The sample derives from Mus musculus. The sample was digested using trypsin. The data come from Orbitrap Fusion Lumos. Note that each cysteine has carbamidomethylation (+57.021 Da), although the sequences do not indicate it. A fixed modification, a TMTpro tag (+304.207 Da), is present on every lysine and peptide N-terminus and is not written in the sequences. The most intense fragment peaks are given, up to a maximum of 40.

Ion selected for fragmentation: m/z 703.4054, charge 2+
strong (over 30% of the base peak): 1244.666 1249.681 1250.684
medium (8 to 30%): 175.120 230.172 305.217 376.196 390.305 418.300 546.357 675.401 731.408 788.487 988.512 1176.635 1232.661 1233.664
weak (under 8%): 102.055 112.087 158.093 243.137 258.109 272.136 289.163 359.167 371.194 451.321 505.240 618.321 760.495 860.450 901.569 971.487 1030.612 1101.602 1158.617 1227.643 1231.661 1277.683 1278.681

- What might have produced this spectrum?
    LQELLESNR [99%]

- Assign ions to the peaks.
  {"immonium E": 102.055, "immonium R-NH3": 112.087, "y1-NH3": 158.093, "y1": 175.120, "y2-NH3": 272.136, "y2": 289.163, "whole tag": 305.217, "y3-NH3": 359.167, "QEL internal": 371.194, "y3": 376.196, "a1": 390.305, "b1": 418.300, "y4": 505.240, "b2": 546.357, "y5": 618.321, "b3": 675.401, "y6": 731.408, "a4": 760.495, "b4": 788.487, "y7": 860.450, "b5": 901.569, "y8-NH3": 971.487, "y8": 988.512, "b6": 1030.612}

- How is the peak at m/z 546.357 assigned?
  The peak at m/z 546.357 comes from b2, that is, the first 2 residues (LQ), charge 1+.

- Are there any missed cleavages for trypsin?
  Missed sites: 0.

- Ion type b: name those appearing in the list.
  b1, b2, b3, b4, b5 and b6.